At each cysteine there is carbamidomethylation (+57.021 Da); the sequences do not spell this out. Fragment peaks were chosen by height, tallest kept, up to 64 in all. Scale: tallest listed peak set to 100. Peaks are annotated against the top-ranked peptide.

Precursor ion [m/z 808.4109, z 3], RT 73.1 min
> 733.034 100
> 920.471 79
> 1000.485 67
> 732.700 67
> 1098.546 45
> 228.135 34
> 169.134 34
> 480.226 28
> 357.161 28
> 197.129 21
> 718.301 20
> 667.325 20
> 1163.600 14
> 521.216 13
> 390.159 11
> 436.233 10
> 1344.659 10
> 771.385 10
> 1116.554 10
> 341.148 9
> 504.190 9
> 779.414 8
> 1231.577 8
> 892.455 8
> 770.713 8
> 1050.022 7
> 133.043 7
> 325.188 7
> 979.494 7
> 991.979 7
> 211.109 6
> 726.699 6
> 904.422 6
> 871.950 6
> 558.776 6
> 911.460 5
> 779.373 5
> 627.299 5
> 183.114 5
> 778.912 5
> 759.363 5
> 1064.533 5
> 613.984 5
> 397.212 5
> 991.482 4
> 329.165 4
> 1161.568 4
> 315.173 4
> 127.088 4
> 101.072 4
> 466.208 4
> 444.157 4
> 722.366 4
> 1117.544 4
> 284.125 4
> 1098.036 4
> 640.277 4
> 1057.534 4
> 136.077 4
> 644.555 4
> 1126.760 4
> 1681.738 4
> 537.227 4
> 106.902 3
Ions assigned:
133.043: imm C(cam)
211.109: b2-NH3
228.135: b2
284.125: PAD internal
325.188: b3
357.161: PVC internal
397.212: PADL internal
436.233: y3
444.157: CPAD internal
558.776: y9++
640.277: PVCPAD internal
722.366: y12++
732.700: y19+++
733.034: y19+++ iso1
770.713: y20+++
778.912: y13++
779.373: y6
779.414: y13++ iso1
871.950: y15++
892.455: y7
911.460: y16-H2O++
920.471: y16++
979.494: y8
991.482: y17-H2O++
991.979: y17-NH3++
1000.485: y17++
1050.022: y18++
1098.546: y19++
1116.554: y9
1231.577: y10
1344.659: y11
Best hit: INPVCPADLVIDHSIQ[Deamidated]VDFNR (95%)
Chemical formula: C106H167N29O34S; Explained intensity: 67%; Source protein: Cytoplasmic aconitate hydratase (ACO1, P21399); Neutral mass: 2422.211 Da; Stretches of unproven order: A7-D8, Q16-D18, F19-R21

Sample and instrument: Species sampled: Homo sapiens. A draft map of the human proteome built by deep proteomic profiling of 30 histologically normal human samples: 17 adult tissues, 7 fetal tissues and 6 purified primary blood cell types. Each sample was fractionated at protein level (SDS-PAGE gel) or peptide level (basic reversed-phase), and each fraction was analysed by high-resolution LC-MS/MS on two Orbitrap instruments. The sample: clinical group: histologically normal; time: adult; material: heart; extract: basic reversed-phase peptide fractionation; method: basic reversed-phase fractionation, LTQ Orbitrap Velos; fraction: 23. Cleavage enzyme: trypsin. Frag. method: HCD.